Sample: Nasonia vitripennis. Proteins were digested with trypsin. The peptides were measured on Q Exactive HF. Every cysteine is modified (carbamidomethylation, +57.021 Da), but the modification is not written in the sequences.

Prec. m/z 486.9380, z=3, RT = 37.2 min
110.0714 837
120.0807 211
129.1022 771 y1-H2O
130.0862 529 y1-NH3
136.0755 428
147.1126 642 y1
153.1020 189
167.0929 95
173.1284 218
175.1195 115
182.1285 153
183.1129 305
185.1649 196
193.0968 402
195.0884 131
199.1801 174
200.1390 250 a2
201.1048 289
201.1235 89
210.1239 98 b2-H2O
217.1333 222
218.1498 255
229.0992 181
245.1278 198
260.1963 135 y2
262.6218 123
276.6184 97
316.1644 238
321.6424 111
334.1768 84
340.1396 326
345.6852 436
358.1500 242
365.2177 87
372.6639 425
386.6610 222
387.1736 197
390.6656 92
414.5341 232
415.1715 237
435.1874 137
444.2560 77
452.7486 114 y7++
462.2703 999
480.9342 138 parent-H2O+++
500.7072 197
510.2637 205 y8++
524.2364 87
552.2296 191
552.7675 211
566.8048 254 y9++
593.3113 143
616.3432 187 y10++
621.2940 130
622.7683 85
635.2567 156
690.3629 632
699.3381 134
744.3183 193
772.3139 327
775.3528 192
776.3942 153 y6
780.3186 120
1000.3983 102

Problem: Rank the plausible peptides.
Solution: QVVLDKCNEIIK 99%